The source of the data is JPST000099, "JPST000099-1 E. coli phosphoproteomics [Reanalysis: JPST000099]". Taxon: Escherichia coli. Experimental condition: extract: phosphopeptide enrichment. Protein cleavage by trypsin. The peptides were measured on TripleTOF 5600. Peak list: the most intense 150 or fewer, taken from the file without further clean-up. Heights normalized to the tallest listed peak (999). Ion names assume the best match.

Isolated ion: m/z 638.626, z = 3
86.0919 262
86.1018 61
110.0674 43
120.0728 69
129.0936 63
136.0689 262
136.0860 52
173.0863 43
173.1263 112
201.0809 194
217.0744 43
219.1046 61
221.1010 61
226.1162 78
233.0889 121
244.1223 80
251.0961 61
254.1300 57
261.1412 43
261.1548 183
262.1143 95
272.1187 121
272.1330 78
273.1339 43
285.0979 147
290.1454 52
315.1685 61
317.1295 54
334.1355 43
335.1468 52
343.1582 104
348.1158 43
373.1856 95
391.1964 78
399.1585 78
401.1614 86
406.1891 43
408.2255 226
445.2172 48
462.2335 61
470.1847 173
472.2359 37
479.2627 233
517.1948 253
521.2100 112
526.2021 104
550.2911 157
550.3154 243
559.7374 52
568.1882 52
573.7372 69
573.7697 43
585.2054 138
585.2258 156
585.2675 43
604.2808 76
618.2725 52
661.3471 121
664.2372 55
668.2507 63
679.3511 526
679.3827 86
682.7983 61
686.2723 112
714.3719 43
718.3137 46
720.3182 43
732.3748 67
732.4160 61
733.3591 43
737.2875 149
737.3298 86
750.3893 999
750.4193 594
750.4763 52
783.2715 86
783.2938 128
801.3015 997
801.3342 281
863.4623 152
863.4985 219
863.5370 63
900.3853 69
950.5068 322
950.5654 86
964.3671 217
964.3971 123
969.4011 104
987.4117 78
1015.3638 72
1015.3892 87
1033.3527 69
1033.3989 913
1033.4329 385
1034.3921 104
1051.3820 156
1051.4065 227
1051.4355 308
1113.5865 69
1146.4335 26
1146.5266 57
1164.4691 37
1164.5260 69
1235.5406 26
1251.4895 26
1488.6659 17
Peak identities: 261.1548 -> y2 +NK, 408.2255 -> y3 +F, 479.2627 -> y4 +A, 550.2911 -> y5 +A, 679.3511 -> y6 +E, 750.3893 -> y7 +A, 863.4623 -> y8 +I, 950.5068 -> y9 +S, 285.0979 -> b2 +HM[Oxidation], 470.1847 -> b4 +NA, 585.2054 -> b5 +D, 801.3015 -> b7 +TD, 964.3671 -> b8 +Y, 1051.3820 -> b9 +S, 526.2021 -> b9++, 1164.4691 -> b10 +I, 391.1964 -> y3-NH3, 462.2335 -> y4-NH3, 732.3748 -> y7-H2O, 733.3591 -> y7-NH3, 335.1468 -> b3-CH4SO, 521.2100 -> b5-CH4SO, 568.1882 -> b5-NH3, 668.2507 -> b6-H2O, 737.2875 -> b7-CH4SO, 783.2715 -> b7-H2O, 1033.3527 -> b9-H2O, 517.1948 -> b9-H2O++, 1146.4335 -> b10-H2O, 573.7372 -> b10-H2O++
Sequences that fit:
  HM[Oxidation]NADTDYSIAEAAFNK: 99%
Modifications: oxidation on M2
Monoisotopic mass: 1912.8261 Da
Matched intensity: 42%
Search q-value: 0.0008
Source protein: Maltose/maltodextrin-binding periplasmic protein (malE, P0AEY0)
Protein positions: 229-245
Species: Escherichia coli
Precursor neutral mass: 1912.856 Da